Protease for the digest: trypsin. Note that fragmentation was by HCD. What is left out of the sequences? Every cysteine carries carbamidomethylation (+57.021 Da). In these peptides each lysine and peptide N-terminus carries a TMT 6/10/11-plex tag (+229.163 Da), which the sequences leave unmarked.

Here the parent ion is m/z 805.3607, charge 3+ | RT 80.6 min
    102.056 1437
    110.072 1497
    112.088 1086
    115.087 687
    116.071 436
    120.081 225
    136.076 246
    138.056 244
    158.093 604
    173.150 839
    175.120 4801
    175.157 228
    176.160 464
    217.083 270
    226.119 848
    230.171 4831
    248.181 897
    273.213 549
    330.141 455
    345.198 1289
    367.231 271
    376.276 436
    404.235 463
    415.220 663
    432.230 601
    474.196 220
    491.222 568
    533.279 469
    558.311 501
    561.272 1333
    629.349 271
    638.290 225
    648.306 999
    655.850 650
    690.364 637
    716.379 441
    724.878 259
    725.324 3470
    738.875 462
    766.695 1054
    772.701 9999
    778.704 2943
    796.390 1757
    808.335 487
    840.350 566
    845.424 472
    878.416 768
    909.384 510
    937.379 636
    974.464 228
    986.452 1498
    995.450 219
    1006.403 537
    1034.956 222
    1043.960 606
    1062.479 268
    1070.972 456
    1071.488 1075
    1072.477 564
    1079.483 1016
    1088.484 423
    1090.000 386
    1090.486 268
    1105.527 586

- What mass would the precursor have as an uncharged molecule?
  2413.060 Da, from (m/z − 1.00728) × 3.

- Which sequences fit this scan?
  DSESCES(ph)LKDSFGSGDR (confidence 99%)

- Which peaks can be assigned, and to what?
  175.12 [y1], 491.22 [y5], 638.29 [y6], 725.32 [y7], 840.35 [y8], 655.85 [y10²⁺], 345.20 [b1], 432.23 [b2], 561.27 [b3], 648.31 [b4], 808.34 [b5], 937.38 [b6], 158.09 [y1-NH3], 330.14 [y3-NH3], 474.20 [y5-NH3], 690.36 [y11-H3PO4²⁺], 878.42 [y14-H3PO4²⁺], 986.45 [y16-H3PO4²⁺], 1006.40 [b7-H3PO4], 738.88 [b9-H3PO4²⁺], 796.39 [b10-H3PO4²⁺], 1071.49 [b16-H3PO4²⁺], 404.24 [a2], 533.28 [a3], 909.38 [a6], 772.70 [parent-H3PO4³⁺], 217.08 [internal-SE], 102.06 [imm(E)], 112.09 [imm(R-NH3)], 120.08 [imm(F)], 230.17 [whole tag]

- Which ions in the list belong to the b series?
  b1, b2, b3, b4, b5 and b6.

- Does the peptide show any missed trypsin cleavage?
  The chain stayed uncut after K9, which makes 1.